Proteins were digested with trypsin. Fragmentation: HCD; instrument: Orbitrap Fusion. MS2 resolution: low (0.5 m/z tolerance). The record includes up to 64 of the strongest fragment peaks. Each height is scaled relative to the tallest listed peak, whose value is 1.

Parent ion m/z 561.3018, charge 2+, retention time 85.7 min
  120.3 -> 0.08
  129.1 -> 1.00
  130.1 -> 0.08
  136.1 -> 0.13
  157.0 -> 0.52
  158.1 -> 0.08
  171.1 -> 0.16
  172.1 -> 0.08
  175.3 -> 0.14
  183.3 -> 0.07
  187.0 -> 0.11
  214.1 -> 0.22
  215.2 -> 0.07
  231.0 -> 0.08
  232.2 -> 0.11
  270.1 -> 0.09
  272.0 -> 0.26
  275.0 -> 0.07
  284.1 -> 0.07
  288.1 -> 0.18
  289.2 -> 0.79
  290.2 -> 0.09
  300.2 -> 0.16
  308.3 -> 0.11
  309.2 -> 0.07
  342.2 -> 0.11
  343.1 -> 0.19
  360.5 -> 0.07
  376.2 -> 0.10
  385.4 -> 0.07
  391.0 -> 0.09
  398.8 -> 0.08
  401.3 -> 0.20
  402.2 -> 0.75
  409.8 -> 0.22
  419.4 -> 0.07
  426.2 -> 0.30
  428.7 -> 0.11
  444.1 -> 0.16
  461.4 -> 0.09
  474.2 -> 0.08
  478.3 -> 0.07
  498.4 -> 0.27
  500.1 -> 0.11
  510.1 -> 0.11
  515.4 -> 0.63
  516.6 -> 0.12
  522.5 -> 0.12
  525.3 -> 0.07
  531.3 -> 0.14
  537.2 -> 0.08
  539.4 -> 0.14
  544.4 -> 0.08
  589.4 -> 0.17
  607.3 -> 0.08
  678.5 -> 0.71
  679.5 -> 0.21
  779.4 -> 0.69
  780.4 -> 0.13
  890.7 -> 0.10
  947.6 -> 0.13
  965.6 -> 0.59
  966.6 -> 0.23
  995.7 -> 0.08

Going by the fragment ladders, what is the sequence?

With a charge of 2+, the precursor at m/z 561.3018 amounts to 1120.589 Da as a neutral molecule.

With water plus a proton (19.018) as the starting point, the y ladder from the C-terminus reads:
y1 175.3: +156.3 = R
y2 232.2: +56.9 = G
y3 289.2: +57.0 = G
y4 402.2: +113.0 = L/I
y5 515.4: +113.2 = L/I
y6 678.5: +163.1 = Y
y7 779.4: +100.9 = T
y 965.6: +186.2 = a gap that fits W, or A + D, or E + G, or S + V (order open)
Beyond the last y ion, up to the whole peptide (MH+): 156.0 = a gap that fits R, or G + V (order open)

b ladder (N-terminus first), start = proton (1.007):
b 157.0: +156.0 = a gap that fits R, or G + V (order open)
b 214.1: +57.1 = G
b 343.1: +129.0 = E
b 444.1: +101.0 = T
b 607.3: +163.2 = Y
b 947.6: +340.3 = an open gap
From the end of the b ladder to the whole peptide (MH+, less water): 156.0 = R

These steps get as far as <gap 156.0>GETYLLGGR, leaving the gaps open. I and L are not distinguished.

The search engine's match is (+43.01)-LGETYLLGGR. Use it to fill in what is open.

- (+43.01)-L: calculated 156.090, observed 156.0
Peptide mass: 1120.588 Da (calculated).

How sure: probable
Interpreted peaks: a1 = 129.1 | Y immonium = 136.1 | b1 = 157.0 | y1 = 175.3 | b2 = 214.1 | y2 = 232.2 | y3 = 289.2 | b3 = 343.1 | y4-NH3 = 385.4 | y4 = 402.2 | b4-H2O = 426.2 | b4 = 444.1 | y5 = 515.4 | b5-H2O = 589.4 | b5 = 607.3 | y6 = 678.5 | y6 iso1 = 679.5 | y7 = 779.4 | y7 iso1 = 780.4 | b9 = 947.6 | y9 = 965.6 | y9 iso1 = 966.6